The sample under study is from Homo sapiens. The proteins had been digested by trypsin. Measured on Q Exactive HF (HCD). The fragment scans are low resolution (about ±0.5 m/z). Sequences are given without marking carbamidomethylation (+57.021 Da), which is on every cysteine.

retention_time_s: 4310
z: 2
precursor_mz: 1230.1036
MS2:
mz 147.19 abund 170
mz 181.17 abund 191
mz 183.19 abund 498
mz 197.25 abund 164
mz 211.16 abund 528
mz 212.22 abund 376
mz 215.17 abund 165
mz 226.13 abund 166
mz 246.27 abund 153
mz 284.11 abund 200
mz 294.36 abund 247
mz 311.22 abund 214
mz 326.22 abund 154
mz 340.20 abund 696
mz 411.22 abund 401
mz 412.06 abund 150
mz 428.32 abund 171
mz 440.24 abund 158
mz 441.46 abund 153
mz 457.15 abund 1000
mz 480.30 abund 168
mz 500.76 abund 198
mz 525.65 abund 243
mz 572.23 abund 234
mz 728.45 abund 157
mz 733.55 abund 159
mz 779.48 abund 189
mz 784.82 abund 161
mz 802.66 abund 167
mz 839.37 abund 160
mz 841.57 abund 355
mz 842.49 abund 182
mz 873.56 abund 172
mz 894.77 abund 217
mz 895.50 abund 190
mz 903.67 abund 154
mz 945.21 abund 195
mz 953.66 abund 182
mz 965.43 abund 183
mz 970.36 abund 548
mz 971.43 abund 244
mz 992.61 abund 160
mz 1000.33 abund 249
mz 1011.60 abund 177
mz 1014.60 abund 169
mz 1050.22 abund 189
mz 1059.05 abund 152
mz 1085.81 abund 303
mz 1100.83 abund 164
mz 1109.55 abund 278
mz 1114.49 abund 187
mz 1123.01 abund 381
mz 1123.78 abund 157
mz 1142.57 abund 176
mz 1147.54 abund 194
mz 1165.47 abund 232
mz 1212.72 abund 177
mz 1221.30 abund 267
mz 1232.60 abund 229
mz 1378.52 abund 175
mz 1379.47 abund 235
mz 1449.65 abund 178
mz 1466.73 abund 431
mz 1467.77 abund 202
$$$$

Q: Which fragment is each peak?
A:
- 147.19: y1
- 246.27: y2
- 457.15: y4
- 572.23: y5
- 728.45: y6
- 841.57: y7
- 970.36: y8
- 1085.81: y9
- 1232.60: y10
- 1379.47: y11
- 1466.73: y12
- 802.66: y13^2
- 1123.01: y19^2
- 215.17: b2
- 440.24: y4-NH3
- 1449.65: y12-NH3
- 197.25: b2-H2O
- 284.11: a3
- 965.43: a9
- 953.66: y16^2 or y8-NH3
- 1221.30: p-H2O^2
- 842.49: y7 M+1
- 971.43: y8 M+1
- 1467.77: y12 M+1

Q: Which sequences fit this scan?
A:
1. LTPLEACAHSFFDELRDPNVK (confidence 99%)

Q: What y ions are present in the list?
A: y1, y2, y4, y5, y6, y7, y8, y9, y10, y11, y12, y13 and y19.

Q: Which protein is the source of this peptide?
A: Glycogen synthase kinase-3 beta (GSK3B, P49841), residues 329 to 349.